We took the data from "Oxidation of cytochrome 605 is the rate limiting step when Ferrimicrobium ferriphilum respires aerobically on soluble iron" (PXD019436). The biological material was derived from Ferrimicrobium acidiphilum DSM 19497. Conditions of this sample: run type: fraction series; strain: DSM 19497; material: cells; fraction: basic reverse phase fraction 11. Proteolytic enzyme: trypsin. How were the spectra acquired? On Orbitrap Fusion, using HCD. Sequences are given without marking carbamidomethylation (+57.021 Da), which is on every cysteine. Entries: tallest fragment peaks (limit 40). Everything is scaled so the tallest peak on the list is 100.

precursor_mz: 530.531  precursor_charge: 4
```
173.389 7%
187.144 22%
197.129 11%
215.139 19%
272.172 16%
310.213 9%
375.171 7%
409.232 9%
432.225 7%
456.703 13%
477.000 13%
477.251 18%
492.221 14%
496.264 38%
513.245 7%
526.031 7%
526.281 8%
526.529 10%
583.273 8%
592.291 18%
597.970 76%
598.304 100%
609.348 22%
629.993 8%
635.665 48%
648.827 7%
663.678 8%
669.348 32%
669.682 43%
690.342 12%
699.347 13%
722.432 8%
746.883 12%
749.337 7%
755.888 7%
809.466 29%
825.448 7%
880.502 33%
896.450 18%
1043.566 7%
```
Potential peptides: {"LTLPERDNHYASLISHPR": 0.99}
Mods: none; Calculated mass: 2118.0970 Da; Explained intensity: 87%; Backbone bonds with an ion: 12 of 17; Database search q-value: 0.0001; Species: Ferrimicrobium acidiphilum; Neutral mass: 2118.095 Da; Residues the ladder does not order: P4-D7, N8-H9, P17-R18
Assigned peaks:
187.144  a2
197.129  b2-H2O
215.139  b2
272.172  y2
310.213  b3-H2O
409.232  y3
432.225  y11³⁺
477.000  y16⁴⁺
477.251  y16⁴⁺+i
496.264  y4
526.031  precursor-H2O⁴⁺
526.281  precursor-NH3⁴⁺
526.529  precursor-NH3⁴⁺+i
597.970  y15³⁺
598.304  y15³⁺+i
609.348  y5
635.665  y16³⁺
669.348  y17³⁺
669.682  y17³⁺+i
690.342  b12-H2O²⁺
699.347  b12²⁺
722.432  y6
746.883  b13-H2O²⁺
749.337  internal PERDNH
755.888  b13²⁺
809.466  y7
825.448  b7
880.502  y8
896.450  y15²⁺
1043.566  y9